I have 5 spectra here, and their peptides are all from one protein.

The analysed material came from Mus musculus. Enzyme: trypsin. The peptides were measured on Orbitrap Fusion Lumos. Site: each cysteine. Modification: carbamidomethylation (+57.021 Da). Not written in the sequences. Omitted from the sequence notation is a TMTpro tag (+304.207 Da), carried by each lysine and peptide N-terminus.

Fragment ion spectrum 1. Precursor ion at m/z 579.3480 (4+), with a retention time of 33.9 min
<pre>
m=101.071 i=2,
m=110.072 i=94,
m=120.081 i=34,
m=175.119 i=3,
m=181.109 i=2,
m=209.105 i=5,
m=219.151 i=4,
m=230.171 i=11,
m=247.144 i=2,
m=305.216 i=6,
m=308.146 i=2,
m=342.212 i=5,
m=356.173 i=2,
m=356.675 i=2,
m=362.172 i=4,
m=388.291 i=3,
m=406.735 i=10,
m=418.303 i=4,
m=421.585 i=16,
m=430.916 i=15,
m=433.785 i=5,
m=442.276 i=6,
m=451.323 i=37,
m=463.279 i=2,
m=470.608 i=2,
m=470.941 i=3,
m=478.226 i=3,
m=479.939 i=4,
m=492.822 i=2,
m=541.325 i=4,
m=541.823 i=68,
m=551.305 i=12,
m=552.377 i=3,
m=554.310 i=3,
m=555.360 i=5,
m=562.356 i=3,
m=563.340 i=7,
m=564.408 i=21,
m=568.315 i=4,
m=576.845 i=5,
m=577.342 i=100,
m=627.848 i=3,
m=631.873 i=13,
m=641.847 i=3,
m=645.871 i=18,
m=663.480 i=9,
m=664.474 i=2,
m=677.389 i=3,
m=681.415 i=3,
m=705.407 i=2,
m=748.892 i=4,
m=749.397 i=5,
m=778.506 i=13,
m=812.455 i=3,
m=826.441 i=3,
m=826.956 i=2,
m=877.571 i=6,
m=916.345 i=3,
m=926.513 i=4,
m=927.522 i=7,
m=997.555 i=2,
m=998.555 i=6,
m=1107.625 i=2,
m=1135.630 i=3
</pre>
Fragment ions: b_5(2+) = 577.342, imm H = 110.072, b_4(2+) = 541.823, y_1 = 451.323, imm F = 120.081, y_2 = 564.408, b_6(2+) = 645.871, b_6(3+) = 430.916, y_4 = 778.506, b_9(3+) = 551.305, y_3 = 663.480, y_5 = 877.571, tag ion = 305.216, b_2(2+) = 433.785, internal AH = 209.105, internal FVD = 362.172, b_7(3+) = 479.939, internal FV-CO = 219.151, internal AH-CO = 181.109, internal FV = 247.144, internal AHF = 356.173
Sequences that fit:
1) EKTDAHFVDVIK | 99%

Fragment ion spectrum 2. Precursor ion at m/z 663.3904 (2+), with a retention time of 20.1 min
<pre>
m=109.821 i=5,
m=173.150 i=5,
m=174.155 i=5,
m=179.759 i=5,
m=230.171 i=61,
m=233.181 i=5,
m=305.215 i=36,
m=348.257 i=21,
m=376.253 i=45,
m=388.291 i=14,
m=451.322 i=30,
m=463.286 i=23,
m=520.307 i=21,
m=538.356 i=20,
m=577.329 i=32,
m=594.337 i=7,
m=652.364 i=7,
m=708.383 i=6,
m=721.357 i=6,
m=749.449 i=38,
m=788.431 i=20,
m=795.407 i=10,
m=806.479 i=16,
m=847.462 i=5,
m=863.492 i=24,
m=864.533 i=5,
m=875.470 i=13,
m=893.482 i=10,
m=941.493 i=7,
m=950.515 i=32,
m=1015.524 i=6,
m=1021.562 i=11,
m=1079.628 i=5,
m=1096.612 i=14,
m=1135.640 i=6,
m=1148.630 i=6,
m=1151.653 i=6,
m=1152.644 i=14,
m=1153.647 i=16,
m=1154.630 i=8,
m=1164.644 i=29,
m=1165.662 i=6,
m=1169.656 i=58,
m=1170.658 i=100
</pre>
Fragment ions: b_1 = 376.253, y_4 = 749.449, tag ion = 305.215, y_7 = 950.515, b_4 = 577.329, y_1 = 451.322, y_6 = 863.492, b_2 = 463.286, b_3 = 520.307, a_1 = 348.257, b_6 = 788.431, y_2 = 538.356, y_5 = 806.479, b_7 = 875.470, a_7 = 847.462
Sequences that fit:
1) ASGGPNSK | 99%

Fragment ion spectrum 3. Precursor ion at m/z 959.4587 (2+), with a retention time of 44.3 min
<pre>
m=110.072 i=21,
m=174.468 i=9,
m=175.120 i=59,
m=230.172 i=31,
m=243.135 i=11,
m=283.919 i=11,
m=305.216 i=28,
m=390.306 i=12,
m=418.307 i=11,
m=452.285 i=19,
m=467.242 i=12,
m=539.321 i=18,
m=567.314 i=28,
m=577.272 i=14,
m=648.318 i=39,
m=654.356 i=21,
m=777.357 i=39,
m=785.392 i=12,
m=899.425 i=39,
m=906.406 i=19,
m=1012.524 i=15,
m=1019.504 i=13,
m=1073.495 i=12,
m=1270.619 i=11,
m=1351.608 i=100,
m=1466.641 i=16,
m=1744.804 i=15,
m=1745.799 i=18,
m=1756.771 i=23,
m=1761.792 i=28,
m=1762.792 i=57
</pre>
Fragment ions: y_11 = 1351.608, y_1 = 175.120, y_5 = 648.318, y_6 = 777.357, b_5 = 899.425, b_2 = 567.314, tag ion = 305.216, b_3 = 654.356, b_1 = 452.285, y_7 = 906.406, a_2 = 539.321, y_12 = 1466.641, b_6 = 1012.524, y_4 = 577.272, y_8 = 1019.504, b_4 = 785.392, internal LE = 243.135, b_8 = 1270.619
Sequences that fit:
1) FDSMNLEEACLER | 99%

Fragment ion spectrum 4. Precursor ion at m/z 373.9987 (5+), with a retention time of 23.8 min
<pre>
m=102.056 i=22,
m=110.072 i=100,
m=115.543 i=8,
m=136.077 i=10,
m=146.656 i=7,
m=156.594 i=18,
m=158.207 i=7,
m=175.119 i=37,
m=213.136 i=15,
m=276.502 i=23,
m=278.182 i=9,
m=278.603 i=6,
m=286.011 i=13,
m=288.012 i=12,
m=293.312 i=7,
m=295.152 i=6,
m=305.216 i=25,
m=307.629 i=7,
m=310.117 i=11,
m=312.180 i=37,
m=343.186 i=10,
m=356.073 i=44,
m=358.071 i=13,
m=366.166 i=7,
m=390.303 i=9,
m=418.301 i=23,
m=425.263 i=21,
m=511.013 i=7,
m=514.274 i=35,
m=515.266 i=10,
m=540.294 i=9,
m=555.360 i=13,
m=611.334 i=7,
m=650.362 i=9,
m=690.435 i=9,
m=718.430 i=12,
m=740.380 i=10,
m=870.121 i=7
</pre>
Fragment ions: imm H = 110.072, y_1 = 175.119, y_2 = 312.180, b_6(2+) = 514.274, tag ion = 305.216, b_1 = 418.301, imm E = 102.056, y_3 = 425.263, y_2(2+) = 156.594, y_3(2+) = 213.136, b_2 = 555.360, b_3 = 718.430, internal HGD = 310.117, y_6 = 740.380, b_6(3+) = 343.186, imm Y = 136.077, b_2(2+) = 278.182, y_4 = 540.294, a_1 = 390.303, a_3 = 690.435, y_5 = 611.334, y_2-NH3 = 295.152
Sequences that fit:
1) LHYHGDVEADLHR | 99%

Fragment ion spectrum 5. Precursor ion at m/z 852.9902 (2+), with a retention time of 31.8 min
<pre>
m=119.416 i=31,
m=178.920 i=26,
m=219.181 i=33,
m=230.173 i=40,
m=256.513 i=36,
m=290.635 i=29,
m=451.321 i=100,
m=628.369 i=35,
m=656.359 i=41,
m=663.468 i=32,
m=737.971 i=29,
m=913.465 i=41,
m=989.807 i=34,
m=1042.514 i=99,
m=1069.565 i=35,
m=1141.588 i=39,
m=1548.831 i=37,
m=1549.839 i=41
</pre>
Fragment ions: y_1 = 451.321, b_6 = 1042.514, b_3 = 656.359, b_5 = 913.465, b_7 = 1141.588, a_3 = 628.369, y_3 = 663.468
Sequences that fit:
1) TSYQEEVIK | 99%

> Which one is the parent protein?
Adenylate cyclase type 9 (Adcy9, P51830).

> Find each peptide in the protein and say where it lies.
FDSMNLEEACLER (95-107), ASGGPNSK (664-671), EKTDAHFVDVIK (722-733), TSYQEEVIK (765-773), LHYHGDVEADLHR (1006-1018).

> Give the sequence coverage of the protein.
55 of 1353 amino acid residues (4%).